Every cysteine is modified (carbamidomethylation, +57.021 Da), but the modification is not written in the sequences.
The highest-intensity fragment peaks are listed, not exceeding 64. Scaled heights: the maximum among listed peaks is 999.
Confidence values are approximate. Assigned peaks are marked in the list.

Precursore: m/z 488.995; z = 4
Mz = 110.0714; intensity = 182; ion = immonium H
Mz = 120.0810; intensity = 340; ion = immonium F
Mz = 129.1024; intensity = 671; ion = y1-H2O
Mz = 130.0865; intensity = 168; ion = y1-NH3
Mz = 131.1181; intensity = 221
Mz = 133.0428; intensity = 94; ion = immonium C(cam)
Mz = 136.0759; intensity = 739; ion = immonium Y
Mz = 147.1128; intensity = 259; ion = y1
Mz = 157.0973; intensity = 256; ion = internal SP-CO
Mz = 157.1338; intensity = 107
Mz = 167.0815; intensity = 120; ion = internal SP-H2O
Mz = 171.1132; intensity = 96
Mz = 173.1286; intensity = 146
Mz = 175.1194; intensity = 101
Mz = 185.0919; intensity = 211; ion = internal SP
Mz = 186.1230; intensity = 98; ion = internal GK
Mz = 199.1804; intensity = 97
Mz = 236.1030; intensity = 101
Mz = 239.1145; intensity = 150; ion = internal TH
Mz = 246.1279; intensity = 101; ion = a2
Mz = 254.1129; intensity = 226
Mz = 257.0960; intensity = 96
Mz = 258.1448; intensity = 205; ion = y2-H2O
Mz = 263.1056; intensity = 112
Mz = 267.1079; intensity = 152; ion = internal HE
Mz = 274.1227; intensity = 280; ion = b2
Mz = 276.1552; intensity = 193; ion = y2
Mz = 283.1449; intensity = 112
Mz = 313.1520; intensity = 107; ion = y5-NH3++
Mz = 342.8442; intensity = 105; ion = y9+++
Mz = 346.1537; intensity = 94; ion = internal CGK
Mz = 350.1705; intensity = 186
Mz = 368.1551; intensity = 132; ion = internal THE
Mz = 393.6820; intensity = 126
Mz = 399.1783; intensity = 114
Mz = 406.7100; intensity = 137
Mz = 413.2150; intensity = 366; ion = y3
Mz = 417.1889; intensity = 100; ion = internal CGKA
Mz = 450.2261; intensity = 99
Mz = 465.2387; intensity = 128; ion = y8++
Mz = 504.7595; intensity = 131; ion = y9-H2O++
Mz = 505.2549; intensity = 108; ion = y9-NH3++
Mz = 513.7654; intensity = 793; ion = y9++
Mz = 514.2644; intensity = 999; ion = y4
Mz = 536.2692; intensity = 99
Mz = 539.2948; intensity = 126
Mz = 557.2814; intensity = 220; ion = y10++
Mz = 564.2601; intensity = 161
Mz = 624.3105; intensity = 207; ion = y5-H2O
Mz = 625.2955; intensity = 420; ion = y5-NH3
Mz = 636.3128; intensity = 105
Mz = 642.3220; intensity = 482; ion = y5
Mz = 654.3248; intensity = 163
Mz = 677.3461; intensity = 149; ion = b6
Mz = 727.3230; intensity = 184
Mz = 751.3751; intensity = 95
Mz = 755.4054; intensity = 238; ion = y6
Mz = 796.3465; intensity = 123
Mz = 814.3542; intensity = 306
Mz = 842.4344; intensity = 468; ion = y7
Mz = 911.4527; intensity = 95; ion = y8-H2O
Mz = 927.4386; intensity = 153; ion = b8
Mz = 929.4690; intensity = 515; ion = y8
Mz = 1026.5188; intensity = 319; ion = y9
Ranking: {"ICGKAFYSPSSLQTHEK": "99%"}
Modified residues: only the fixed ones
Chemical formula: C86H133N23O27S
Backbone bonds with an ion: 12 of 16
Neutral mass: 1951.951 Da
Stretches of unproven order: I1-C2, G3-F6

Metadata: Conditions of this sample: run type: standard. Fragmentation method: HCD. Material: synthetic peptides.